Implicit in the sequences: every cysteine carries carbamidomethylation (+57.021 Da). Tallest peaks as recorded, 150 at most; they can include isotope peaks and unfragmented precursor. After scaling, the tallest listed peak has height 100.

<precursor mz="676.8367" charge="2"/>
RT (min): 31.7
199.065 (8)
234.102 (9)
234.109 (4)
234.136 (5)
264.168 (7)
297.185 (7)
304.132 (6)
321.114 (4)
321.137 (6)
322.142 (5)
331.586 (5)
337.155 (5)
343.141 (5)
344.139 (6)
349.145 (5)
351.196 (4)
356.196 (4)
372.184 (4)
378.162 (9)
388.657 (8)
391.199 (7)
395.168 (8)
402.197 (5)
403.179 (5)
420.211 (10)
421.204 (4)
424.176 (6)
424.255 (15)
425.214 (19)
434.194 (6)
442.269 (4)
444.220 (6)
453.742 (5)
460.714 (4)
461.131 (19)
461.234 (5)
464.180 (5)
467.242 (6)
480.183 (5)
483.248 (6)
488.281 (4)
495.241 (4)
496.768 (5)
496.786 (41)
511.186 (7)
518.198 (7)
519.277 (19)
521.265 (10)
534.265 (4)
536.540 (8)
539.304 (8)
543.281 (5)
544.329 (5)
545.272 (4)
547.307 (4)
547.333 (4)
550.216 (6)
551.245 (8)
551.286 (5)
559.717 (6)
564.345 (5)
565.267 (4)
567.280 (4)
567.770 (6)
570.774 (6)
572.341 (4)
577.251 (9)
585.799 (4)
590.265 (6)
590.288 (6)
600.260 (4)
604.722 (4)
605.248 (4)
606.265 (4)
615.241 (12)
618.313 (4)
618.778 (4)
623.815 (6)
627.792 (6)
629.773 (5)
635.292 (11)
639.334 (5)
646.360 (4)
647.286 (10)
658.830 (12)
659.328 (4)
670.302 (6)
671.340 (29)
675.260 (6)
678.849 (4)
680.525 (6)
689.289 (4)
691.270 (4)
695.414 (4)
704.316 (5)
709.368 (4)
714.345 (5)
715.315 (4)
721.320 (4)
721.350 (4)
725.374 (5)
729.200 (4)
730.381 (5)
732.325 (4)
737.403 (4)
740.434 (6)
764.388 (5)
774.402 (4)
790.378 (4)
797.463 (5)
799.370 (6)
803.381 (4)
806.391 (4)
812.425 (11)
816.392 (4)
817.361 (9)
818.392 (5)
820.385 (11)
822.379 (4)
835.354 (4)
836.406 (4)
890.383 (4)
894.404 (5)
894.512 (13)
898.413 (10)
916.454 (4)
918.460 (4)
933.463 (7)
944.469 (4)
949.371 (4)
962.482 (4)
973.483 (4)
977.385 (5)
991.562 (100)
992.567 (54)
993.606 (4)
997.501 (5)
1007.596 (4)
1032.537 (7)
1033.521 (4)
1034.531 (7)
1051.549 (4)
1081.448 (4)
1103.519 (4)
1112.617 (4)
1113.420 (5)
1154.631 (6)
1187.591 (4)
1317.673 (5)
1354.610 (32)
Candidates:
- LANGSIDYVVSTN (confidence 90%)
Mods: none
Chemical formula: C58H93N15O22
Error: -2.3 ppm
Explained intensity: 13%
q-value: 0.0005
Source protein: TonB-dependent receptor (CCNA_02910, A0A0H3CBS1)
Location: 787-799
Taxon: Caulobacter vibrioides
Neutral mass: 1351.659 Da
Marked peaks: 234.109 (y2); 321.137 (y3); 356.196 (b4); 402.197 (y4-H2O); 403.179 (y4-NH3); 420.211 (y4); 425.214 (b5-H2O); 519.277 (y5); 671.340 (b7); 816.392 (b8-H2O); 817.361 (b8-NH3); 916.454 (b9-NH3); 933.463 (b9); 997.501 (y9); 1032.537 (b10)

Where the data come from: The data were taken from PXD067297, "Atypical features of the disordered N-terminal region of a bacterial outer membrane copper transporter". Sample organism: Caulobacter vibrioides NA1000. Cleavage enzyme: trypsin. Run on timsTOF Pro.